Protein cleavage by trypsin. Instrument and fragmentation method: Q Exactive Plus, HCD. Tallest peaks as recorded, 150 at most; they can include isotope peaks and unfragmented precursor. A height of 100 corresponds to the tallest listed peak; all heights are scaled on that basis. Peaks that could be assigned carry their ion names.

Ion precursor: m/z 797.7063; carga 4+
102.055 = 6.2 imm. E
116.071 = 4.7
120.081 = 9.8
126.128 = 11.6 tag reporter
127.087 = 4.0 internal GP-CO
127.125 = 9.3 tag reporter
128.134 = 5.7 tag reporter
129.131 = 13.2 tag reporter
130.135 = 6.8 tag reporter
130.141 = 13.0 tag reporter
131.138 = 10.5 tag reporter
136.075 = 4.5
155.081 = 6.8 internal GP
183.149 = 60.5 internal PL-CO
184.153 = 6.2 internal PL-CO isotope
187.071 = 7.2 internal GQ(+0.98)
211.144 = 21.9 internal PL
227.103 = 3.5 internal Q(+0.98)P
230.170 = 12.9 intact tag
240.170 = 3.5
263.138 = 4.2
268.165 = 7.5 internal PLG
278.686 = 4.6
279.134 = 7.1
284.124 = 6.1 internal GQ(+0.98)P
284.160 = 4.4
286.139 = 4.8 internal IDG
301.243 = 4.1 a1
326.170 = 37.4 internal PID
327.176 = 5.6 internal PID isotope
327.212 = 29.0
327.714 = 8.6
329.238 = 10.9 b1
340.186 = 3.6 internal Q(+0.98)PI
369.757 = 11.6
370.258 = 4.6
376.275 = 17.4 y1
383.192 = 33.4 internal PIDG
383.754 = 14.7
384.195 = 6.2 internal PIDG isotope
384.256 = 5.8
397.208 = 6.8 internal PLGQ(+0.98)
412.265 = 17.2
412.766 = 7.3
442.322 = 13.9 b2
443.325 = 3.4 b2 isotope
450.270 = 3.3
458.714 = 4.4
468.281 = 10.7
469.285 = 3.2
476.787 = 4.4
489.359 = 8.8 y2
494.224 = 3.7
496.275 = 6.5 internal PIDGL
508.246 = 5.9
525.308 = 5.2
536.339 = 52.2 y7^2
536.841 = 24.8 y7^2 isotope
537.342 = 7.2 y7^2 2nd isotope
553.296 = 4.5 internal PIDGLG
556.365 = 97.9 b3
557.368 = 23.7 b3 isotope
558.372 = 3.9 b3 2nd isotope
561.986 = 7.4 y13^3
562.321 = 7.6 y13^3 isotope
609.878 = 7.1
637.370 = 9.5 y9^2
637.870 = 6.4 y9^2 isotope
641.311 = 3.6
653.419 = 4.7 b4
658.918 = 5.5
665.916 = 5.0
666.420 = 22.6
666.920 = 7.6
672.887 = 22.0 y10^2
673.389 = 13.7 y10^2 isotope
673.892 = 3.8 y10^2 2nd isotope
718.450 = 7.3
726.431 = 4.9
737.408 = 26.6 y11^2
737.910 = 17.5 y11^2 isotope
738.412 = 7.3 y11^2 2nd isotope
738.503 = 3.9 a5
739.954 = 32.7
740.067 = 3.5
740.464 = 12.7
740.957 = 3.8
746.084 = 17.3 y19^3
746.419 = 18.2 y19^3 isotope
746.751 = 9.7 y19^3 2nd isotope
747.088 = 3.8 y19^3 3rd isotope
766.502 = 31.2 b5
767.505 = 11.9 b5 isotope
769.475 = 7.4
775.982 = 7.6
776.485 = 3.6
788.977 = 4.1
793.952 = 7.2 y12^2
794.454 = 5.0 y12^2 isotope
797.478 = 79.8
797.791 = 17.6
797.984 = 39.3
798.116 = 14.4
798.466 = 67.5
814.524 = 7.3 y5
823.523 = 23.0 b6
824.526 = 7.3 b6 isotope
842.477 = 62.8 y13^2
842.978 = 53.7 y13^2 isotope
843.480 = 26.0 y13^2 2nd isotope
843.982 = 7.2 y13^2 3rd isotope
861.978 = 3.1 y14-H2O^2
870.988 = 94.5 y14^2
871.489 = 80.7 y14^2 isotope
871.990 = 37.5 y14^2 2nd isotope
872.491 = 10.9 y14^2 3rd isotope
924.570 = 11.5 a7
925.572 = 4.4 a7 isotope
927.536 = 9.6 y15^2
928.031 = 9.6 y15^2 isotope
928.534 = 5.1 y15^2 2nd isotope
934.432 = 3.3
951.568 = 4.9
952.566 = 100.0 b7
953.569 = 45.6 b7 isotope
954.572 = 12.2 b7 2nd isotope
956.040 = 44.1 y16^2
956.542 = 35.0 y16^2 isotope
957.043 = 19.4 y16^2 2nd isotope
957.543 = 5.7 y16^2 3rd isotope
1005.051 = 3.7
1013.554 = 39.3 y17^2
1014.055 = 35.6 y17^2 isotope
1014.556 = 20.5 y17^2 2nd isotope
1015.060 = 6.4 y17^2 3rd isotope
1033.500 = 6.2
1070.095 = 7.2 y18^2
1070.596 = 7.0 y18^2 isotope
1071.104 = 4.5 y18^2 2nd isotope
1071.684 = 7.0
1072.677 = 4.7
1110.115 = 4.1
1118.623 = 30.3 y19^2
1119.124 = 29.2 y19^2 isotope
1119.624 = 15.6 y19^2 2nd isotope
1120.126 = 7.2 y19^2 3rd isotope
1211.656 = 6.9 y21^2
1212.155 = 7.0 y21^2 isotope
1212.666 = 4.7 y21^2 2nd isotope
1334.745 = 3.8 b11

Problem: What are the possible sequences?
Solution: (+229.16)-VINPLGQ(+0.98)PIDGLGPIEASDTRPVELK(+229.16)
Estimated probability: 0.99

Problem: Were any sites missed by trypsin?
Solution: No, none.